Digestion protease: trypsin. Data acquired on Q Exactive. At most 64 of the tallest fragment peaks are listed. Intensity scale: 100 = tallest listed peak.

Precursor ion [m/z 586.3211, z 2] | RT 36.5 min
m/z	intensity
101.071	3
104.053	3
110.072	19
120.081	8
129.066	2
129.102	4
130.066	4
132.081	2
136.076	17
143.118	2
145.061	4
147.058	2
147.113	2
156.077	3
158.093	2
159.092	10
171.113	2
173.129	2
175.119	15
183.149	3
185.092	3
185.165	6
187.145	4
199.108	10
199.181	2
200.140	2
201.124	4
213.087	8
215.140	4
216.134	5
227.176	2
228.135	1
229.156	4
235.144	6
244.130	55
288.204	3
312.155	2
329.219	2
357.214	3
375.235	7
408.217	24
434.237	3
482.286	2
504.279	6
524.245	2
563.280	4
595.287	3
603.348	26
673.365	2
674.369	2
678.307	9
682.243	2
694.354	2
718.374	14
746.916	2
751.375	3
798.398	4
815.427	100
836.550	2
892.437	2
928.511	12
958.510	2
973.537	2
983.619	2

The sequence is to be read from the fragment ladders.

Precursor (2+) at m/z 586.3211: neutral mass 1170.628 Da.

y ions read from the C-terminal end; the starting point is water plus a proton (19.018):
y1 175.119: +156.101 = R
y2 288.204: +113.085 = L/I
y3 375.235: +87.031 = S
y4 504.279: +129.044 = E
y5 603.348: +99.069 = V
y6 718.374: +115.026 = D
y7 815.427: +97.053 = P
y8 928.511: +113.084 = L/I
MH+ - last y ion: 243.12 = possibly D + K, or R + S (order not shown)

b ladder as read from the N-terminus, with a proton (1.007) as the base:
b2 145.061: +144.054 = possibly G + S (order not shown)
b3 244.130: +99.069 = V
b4 357.214: +113.084 = L/I

These singly charged ions give only part of the sequence: {144.054}VLPDVESLR. L = Leu or Ile.

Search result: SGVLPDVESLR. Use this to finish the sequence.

The gap of 144.054 is SG, calculated 144.053.
Total: 1170.624 Da calculated, 1170.628 Da from the precursor.

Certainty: 0.99
Assignments: b2+ = 145.061 | y1-NH3+ = 158.093 | SL-CO internal = 173.129 | y1+ = 175.119 | PD-CO internal = 185.092 | SL internal = 201.124 | PD internal = 213.087 | a3+ = 216.134 | b3+ = 244.130 | y2+ = 288.204 | PDV internal = 312.155 | a4+ = 329.219 | b4+ = 357.214 | y3+ = 375.235 | y7++ = 408.217 | y4+ = 504.279 | y5+ = 603.348 | y6+ = 718.374 | y7-NH3+ = 798.398 | y7+ = 815.427 | y8+ = 928.511